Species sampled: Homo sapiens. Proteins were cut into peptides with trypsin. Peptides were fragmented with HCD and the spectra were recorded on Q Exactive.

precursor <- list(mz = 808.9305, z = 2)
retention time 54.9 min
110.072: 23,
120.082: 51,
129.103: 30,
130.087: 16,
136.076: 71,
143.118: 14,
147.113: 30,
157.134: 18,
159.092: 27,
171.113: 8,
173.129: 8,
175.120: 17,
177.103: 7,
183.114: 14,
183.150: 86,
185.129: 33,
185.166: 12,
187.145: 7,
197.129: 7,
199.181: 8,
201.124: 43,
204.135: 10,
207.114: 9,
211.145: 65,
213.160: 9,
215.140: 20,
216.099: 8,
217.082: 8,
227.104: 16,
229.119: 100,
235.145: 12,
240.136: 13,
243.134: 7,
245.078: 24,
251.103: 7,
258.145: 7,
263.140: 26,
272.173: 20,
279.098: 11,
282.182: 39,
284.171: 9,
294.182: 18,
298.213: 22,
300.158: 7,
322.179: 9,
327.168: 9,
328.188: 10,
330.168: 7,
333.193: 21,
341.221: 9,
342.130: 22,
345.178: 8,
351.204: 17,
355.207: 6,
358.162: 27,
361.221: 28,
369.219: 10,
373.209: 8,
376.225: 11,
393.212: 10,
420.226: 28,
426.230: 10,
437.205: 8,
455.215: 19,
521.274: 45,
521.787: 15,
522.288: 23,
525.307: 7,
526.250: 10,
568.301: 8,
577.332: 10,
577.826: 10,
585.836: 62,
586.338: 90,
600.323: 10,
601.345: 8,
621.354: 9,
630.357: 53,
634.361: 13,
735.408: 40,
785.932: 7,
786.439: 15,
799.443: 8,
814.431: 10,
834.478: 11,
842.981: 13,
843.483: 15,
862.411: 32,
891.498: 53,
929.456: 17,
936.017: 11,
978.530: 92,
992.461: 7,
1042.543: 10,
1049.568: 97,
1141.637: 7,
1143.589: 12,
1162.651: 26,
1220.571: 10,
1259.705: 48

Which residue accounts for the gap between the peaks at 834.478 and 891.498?
The match is glycine (G): gap 57.020, residue mass 57.021.

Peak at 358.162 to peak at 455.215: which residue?
The interval measures 97.053 and matches proline (P), residue mass 97.053.

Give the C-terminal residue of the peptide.
K, that is, lysine.

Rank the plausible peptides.
IDEPLASGVTITSWK, probability 99%

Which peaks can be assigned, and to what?
y1-H2O at 129.103; y1-NH3 at 130.087; y1 at 147.113; immonium W at 159.092; a2 at 201.124; internal ASG at 216.099; b2 at 229.119; internal GVT-H2O at 240.136; internal GVT at 258.145; internal PLA at 282.182; a3 at 330.168; y2 at 333.193; internal DEP at 342.130; internal SGVT at 345.178; b3 at 358.162; y3 at 420.226; b4-H2O at 437.205; b4 at 455.215; y4 at 521.274; internal PLASGV at 525.307; b5 at 568.301; y12-H2O²⁺ at 621.354; y12²⁺ at 630.357; y5 at 634.361; y6 at 735.408; y7 at 834.478; y8 at 891.498; y9 at 978.530; y10 at 1049.568; y11 at 1162.651; y12 at 1259.705

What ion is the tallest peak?
m/z 229.119 is due to b2, that is, the first 2 residues (ID), charge 1+.

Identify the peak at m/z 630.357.
m/z 630.357 is assigned as y12²⁺, that is, the last 12 residues (PLASGVTITSWK), charge 2+.

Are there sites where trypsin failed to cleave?
No missed sites.

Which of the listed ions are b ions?
b2, b3, b4 and b5.